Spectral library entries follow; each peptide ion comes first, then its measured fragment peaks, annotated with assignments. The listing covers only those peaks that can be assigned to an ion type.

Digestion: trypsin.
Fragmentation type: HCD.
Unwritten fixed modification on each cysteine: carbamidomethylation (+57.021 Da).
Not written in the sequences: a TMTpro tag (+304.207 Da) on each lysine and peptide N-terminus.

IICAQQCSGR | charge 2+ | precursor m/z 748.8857
1079.473 0.99 y9
1018.567 0.11 b6
966.389 0.44 y8
890.509 0.27 b5
806.358 0.25 y7
762.451 0.26 b4
735.321 0.13 y6
691.414 0.31 b3
607.262 0.14 y5
590.236 0.11 y5-NH3
531.383 0.44 b2
488.193 0.12 internal CAQQ
479.204 0.16 y4
462.177 0.14 y4-NH3
418.299 1.00 b1
390.304 0.55 a1
360.134 0.14 internal CAQ
319.172 0.15 y3
305.215 0.44 whole tag
232.141 0.12 y2
175.119 0.34 y1
158.093 0.22 y1-NH3
112.087 0.15 Imm-R-NH3
101.071 0.11 Imm-Q
Confidence: 99%

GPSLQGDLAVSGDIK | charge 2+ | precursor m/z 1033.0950
1703.959 0.10 y14
1614.865 0.13 b14
1501.783 0.41 b13
1406.782 0.13 y11
1329.735 0.14 b11
1278.724 0.30 y10
1242.702 0.45 b10
1143.634 0.56 b9
1106.675 0.37 y8
1072.597 0.39 b8
1024.086 0.15 p-H2O++
993.591 0.30 y7
959.513 0.83 b7
922.554 0.33 y6
844.485 0.11 b6
823.485 0.79 y5
787.464 0.50 b5
736.454 0.35 y4
679.432 0.14 y3
659.405 0.40 b4
641.395 0.09 b4-H2O
631.410 0.25 a4
564.405 1.00 y2
546.321 0.38 b3
451.320 0.92 y1
362.236 0.56 b1
305.215 0.37 whole tag
Confidence: 99%

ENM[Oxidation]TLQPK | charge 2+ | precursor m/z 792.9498
1037.526 0.13 b6
973.527 0.32 b6-CH4SO
909.468 0.08 b5
890.563 0.04 y5
845.470 0.16 b5-CH4SO
796.383 0.07 b4
789.516 0.08 y4
760.951 0.43 p-CH4SO++
732.385 0.11 b4-CH4SO
695.335 0.04 b3
676.432 0.07 y3
659.405 0.12 y3-NH3
658.422 0.07 y3-H2O
631.337 0.06 b3-CH4SO
548.373 1.00 y2
548.301 0.11 b2
520.306 0.12 a2
451.320 0.12 y1
434.257 0.17 b1
406.262 0.05 a1
305.215 0.12 whole tag
Confidence: 99%

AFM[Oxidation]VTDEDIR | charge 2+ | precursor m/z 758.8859
1229.571 0.03 b8
1165.570 0.16 b8-CH4SO
1077.521 0.05 y9-CH4SO
930.453 0.02 y8-CH4SO
921.500 0.07 b6-CH4SO
847.416 0.03 y7
748.347 0.03 y6
726.887 0.47 p-CH4SO++
705.426 0.05 b4-CH4SO
670.355 0.04 b3
647.300 0.04 y5
606.358 0.06 b3-CH4SO
532.273 0.17 y4
523.321 0.08 b2
495.326 0.18 a2
403.230 0.04 y3
376.252 0.17 b1
348.257 0.05 a1
305.215 0.07 whole tag
288.203 1.00 y2
271.177 0.05 y2-NH3
175.119 0.24 y1
158.093 0.04 y1-NH3
Confidence: 99%

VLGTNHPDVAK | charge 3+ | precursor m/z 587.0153
926.539 0.06 b6
898.544 0.05 a6
833.506 0.30 y5
789.480 0.42 b5
771.471 0.06 b5-H2O
761.485 0.08 a5
736.453 0.16 y4
675.437 0.12 b4
657.426 0.05 b4-H2O
621.426 0.18 y3
574.389 0.09 b3
569.813 0.10 b8++
522.358 0.29 y2
517.368 0.18 b2
463.773 0.06 b6++
451.320 0.27 y1
417.257 0.04 y5++
404.283 0.31 b1
376.289 0.09 a1
312.156 0.08 internal PDV
305.215 0.16 whole tag
213.087 0.23 internal PD
185.092 0.06 internal PD-CO
110.072 1.00 Imm-H
Confidence: 99%